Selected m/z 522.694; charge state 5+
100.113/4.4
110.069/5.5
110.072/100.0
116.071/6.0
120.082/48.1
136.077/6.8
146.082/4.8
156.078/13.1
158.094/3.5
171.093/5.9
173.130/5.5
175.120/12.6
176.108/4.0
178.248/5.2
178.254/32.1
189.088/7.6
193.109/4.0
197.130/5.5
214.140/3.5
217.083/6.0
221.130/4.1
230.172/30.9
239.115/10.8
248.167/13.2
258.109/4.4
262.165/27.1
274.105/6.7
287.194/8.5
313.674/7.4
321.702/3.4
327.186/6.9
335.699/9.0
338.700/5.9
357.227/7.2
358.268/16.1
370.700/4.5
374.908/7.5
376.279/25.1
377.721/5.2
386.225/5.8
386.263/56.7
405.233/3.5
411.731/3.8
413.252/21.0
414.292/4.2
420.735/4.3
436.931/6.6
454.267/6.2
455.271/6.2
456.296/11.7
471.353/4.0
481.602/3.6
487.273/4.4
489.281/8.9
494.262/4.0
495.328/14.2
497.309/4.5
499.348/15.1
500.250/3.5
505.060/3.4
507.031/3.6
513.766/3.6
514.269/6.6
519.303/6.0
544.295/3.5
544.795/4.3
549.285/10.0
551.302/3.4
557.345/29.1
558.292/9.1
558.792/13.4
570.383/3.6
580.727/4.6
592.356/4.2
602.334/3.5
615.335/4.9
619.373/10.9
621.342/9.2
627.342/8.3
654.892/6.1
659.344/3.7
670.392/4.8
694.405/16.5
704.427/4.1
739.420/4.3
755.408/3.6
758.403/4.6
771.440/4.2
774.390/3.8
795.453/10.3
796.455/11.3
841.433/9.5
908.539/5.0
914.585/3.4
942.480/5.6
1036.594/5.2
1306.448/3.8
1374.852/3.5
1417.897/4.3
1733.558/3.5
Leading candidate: [+229.1629]-VGIHK[+229.1629]EDAVM[+15.9949]LTSGAHNLSR (very high, 98%)
Monoisotopic mass: 2608.4161 Da
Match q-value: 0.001
Source protein: Beta-lactamase domain protein (Dhaf_3607, B8FQT7)
Position in protein: 75-94
Species: Desulfitobacterium hafniense
Measured neutral mass: 2608.434 Da
Peak identities:
mz,ion
175.120,y1
489.281,y4
313.674,y5(2+)
841.433,y8
942.480,y9
386.263,b2
499.348,b3
374.908,b6(3+)
619.373,b7(2+)
413.252,b7(3+)
654.892,b8(2+)
436.931,b8(3+)
704.427,b9(2+)
158.094,y1-17
357.227,y3-18
358.268,a2
471.353,a3
110.072,H immonium
230.172,cleaved tag

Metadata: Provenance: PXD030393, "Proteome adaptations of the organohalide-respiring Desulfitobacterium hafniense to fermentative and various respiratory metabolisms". The sample derives from Desulfitobacterium hafniense DCB-2. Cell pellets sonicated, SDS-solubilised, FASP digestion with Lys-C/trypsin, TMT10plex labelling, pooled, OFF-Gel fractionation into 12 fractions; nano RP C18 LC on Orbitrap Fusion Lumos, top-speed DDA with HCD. Protein cleavage by trypsin. Note that the data were acquired on Orbitrap Fusion Lumos with HCD fragmentation.